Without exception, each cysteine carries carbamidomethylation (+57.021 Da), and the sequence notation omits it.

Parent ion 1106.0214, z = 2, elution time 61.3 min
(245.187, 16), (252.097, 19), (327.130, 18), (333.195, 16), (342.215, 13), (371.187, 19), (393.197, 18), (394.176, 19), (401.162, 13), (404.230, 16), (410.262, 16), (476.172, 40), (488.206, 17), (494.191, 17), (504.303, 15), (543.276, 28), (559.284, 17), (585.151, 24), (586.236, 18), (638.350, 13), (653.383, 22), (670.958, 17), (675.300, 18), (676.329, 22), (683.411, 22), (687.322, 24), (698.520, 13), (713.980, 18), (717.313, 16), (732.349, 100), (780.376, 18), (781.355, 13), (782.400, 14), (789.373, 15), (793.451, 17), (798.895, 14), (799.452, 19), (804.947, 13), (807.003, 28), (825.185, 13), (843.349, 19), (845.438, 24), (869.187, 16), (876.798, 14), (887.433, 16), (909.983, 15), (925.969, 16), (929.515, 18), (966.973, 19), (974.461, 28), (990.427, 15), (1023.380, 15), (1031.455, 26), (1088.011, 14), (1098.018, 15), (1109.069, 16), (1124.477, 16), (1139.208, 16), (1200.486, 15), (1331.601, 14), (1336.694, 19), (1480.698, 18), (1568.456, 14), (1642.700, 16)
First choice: ISENSYSLDDLEIGPGQLSSS - 0.70
Assignments: y4 = 393.197, y8 = 732.349, y9 = 845.438, y10 = 974.461, b10 = 1124.477

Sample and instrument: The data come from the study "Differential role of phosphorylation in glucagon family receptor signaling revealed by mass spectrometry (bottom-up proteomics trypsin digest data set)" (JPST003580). Organism of origin: Homo sapiens. The protein sample was treated with trypsin for digestion.